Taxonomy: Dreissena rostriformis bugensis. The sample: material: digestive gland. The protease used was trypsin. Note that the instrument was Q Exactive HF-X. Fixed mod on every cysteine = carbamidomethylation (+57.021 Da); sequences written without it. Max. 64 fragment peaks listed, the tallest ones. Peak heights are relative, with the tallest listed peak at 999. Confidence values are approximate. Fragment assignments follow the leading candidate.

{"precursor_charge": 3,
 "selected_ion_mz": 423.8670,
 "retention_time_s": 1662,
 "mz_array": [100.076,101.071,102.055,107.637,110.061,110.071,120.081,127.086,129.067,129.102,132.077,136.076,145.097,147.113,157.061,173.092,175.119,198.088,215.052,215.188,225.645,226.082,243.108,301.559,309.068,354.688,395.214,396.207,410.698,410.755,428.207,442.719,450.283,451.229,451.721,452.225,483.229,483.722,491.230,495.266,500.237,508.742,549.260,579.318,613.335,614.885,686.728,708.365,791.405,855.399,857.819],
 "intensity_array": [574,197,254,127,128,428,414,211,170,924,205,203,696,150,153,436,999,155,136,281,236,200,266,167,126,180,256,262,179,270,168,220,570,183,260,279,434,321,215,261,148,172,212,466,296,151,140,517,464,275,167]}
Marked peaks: 175.119 [y_1 +R], 450.283 [y_3 +FK], 225.645 [y_3²⁺], 579.318 [y_4 +E], 708.365 [y_5 +E], 354.688 [y_5²⁺], 855.399 [y_6 +M(ox)], 428.207 [y_6²⁺], 549.260 [y_8²⁺ +NQ], 173.092 [b_2 +AT], 791.405 [y_6-CH4SO], 396.207 [y_6-CH4SO²⁺], 483.229 [y_7-H2O²⁺], 483.722 [y_7-NH3²⁺], 145.097 [a_2], 101.071 [imm(Q)], 102.055 [imm(E)], 120.081 [imm(F)]
Peptide matches:
* ATNQM(ox)EEFKR: 0.99
Chemical formula: C52H84N16O19S; Monoisotopic mass: 1268.5819 Da; Precursor error: -2.2 ppm; Matched intensity: 48%; Cleavages seen: 6 of 9; Order not fixed by the main ion series: A1-T2, N3-Q4, F8-K9